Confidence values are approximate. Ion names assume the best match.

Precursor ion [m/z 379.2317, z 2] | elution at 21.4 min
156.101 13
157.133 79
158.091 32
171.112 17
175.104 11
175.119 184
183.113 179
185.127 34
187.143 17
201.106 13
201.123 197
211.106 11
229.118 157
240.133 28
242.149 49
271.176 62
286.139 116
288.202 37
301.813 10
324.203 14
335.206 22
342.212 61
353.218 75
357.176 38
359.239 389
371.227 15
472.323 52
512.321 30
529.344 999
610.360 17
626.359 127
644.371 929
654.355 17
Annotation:
175.119,y1 +R
288.202,y2 +I
472.323,y4 +AL
529.344,y5 +G
229.118,b2 +DI
286.139,b3 +G
357.176,b4 +A
158.091,y1-NH3
271.176,y2-NH3
512.321,y5-NH3
211.106,b2-H2O
201.123,a2
157.133,int. AL-CO
171.112,int. IG
185.127,int. AL
242.149,int. IGA
Peptide candidates:
1. DIGALIR [probable]
Mods: none
Monoisotopic mass: 756.4494 Da
Precursor mass error: -0.7 ppm
Explained intensity: 52%
Measured neutral mass: 756.449 Da

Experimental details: Species: Nicotiana benthamiana. Experimental condition: material: leaf; treatment: biotin labelling; time: 2 h; extract: streptavidin enrichment of biotinylated proteins. The peptides result from digestion with trypsin. These are HCD spectra acquired on Q Exactive.